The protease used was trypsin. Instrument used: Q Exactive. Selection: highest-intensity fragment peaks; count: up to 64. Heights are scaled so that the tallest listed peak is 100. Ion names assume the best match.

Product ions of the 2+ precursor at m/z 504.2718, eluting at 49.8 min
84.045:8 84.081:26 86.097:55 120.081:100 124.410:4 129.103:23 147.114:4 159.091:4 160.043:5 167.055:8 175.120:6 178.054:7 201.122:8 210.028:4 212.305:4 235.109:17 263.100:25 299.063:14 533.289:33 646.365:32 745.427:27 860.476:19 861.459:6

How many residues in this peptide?
8 residues in total.

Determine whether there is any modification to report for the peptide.
Modified: yes (carbamidomethylation on C5).

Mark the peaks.
| m/z | ion |
|---|---|
| 175.120 | y1 +R |
| 533.289 | y4 +C[+57.0215]VV |
| 646.365 | y5 +L |
| 745.427 | y6 +V |
| 860.476 | y7 +D |
| 263.100 | b2 +FD |
| 235.109 | a2 |
| 86.097 | Imm-L/I |
| 120.081 | Imm-F |

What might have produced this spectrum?
FDVLC[+57.0215]VVR (prob. 0.99)

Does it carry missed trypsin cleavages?
The peptide contains none.

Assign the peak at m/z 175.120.
m/z: 175.120 | Ion: y1 | Description: the last residue (R), charge 1+